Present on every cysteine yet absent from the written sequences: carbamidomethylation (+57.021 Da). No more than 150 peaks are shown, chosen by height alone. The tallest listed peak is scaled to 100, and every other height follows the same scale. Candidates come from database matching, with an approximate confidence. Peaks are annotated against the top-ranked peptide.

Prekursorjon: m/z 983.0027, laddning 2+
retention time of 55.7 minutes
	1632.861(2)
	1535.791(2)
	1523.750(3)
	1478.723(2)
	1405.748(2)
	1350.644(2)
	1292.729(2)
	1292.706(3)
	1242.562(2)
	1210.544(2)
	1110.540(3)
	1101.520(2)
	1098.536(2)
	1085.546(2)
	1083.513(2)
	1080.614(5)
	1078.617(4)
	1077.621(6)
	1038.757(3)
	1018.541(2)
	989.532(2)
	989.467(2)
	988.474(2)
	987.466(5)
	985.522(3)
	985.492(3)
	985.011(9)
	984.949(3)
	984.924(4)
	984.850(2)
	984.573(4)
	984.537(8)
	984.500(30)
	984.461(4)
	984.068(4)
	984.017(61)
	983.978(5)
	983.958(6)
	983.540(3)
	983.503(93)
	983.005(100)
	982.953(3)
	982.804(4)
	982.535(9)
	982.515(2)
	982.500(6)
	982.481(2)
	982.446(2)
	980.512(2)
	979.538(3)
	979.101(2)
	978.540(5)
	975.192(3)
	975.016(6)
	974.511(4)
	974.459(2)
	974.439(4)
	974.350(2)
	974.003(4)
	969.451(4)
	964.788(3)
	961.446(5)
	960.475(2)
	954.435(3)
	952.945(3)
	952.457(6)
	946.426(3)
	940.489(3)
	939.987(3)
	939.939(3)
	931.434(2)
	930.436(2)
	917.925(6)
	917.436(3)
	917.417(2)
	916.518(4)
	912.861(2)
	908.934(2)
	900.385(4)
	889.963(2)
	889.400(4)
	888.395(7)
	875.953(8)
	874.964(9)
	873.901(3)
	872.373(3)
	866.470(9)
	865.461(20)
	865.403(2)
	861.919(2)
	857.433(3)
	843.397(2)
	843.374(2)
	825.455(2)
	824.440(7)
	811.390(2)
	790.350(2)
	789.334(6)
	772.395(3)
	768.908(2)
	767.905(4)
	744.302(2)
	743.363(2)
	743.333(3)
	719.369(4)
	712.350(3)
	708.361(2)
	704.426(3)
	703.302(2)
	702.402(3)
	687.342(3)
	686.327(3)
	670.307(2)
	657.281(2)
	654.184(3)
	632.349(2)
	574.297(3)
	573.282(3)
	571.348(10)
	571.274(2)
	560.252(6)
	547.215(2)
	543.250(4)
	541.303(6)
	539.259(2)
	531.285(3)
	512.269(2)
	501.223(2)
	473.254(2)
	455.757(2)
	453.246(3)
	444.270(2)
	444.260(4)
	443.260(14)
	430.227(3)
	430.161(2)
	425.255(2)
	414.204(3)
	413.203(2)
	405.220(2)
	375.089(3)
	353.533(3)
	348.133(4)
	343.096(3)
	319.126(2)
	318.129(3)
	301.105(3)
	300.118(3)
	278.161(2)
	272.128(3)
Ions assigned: 443.260 [y4] | 571.348 [y5 +K] | 702.402 [y6 +M] | 865.461 [y7 +Y] | 978.540 [y8 +L] | 1077.621 [y9 +V] | 1405.748 [y12 +NDV] | 767.905 [y13 2+ +E] | 824.440 [y14 2+ +L] | 874.964 [y15 2+ +T] | 318.129 [b3 +SET] | 560.252 [b5 +LE] | 789.334 [b7 +ND] | 888.395 [b8 +V] | 987.466 [b9 +V] | 300.118 [b3-H2O] | 413.203 [b4-H2O] | 657.281 [b6-NH3] | 969.451 [b9-H2O] | 1083.513 [b10-NH3] | 974.003 [precursor-H2O 2+] | 983.005 [precursor 2+] | 444.260 [y4 M+1] | 866.470 [y7 M+1] | 889.400 [b8 M+1] | 979.538 [y8 M+1] | 983.503 [precursor 2+ M+1] | 988.474 [b9 M+1] | 1078.617 [y9 M+1]
Assignment: SETLENDVVLYMKPAQK
ID confidence: 99%
Not ruled out: none in contention
PTMs: none; Molecular formula: C86H141N21O29S; Monoisotopic mass: 1963.9925 Da; Precursor mass error: -0.8 ppm; Explained intensity: 43%; Bond coverage: 11 of 16; Measured neutral mass: 1963.991 Da; Residues whose order the peaks leave open: S1-E2, N6-D7, P14-K17

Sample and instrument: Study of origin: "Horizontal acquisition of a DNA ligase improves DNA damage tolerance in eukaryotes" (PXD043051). Material from Adineta vaga was analysed. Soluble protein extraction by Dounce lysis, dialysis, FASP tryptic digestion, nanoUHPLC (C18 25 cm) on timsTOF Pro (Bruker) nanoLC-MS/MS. The protease here was trypsin. Instrument = timsTOF Pro.